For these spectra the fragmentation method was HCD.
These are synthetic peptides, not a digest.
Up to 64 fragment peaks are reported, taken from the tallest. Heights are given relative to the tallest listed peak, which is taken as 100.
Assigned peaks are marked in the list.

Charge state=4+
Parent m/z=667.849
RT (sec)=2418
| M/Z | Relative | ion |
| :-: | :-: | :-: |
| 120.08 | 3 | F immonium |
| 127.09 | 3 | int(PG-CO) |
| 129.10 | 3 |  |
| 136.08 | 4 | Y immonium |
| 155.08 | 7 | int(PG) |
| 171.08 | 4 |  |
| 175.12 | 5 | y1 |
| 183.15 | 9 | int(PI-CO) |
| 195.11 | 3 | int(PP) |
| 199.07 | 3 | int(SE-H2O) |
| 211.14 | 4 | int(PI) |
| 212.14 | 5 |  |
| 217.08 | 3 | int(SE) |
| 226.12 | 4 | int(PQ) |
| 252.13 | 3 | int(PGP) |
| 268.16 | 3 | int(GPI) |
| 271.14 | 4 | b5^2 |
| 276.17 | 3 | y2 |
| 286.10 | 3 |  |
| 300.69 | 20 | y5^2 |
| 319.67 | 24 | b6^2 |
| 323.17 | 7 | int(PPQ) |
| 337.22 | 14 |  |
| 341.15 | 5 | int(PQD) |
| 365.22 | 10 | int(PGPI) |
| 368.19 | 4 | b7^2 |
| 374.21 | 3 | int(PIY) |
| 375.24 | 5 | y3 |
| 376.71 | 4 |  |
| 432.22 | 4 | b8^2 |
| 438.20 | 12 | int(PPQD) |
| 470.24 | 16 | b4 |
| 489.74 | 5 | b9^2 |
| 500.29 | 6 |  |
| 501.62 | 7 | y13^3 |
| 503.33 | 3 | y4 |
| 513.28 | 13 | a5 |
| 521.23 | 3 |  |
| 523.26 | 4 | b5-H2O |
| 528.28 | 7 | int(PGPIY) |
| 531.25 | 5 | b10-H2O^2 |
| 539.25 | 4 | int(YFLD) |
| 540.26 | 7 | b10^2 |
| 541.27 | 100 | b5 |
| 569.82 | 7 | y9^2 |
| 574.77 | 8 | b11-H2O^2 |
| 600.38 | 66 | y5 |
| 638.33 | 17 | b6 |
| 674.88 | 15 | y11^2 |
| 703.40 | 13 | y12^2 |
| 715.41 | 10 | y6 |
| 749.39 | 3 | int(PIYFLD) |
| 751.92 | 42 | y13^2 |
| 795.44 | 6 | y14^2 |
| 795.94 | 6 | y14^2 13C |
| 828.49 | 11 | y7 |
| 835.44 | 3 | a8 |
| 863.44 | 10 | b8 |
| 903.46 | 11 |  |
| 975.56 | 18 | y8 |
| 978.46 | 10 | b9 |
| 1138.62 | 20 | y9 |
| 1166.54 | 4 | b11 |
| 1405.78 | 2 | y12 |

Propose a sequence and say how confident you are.
RPSEAPPQDTSPGPIYFLDPKVTR, very strong, 99%

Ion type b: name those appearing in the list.
b4, b5, b6, b7, b8, b9, b10 and b11.

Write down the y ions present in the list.
y1, y2, y3, y4, y5, y6, y7, y8, y9, y11, y12, y13 and y14.

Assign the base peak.
m/z: 541.27 | Ion: b5 | Description: the first 5 residues (RPSEA), charge 1+

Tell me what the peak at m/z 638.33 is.
mz=638.33; ion=b6; description=the first 6 residues (RPSEAP), charge 1+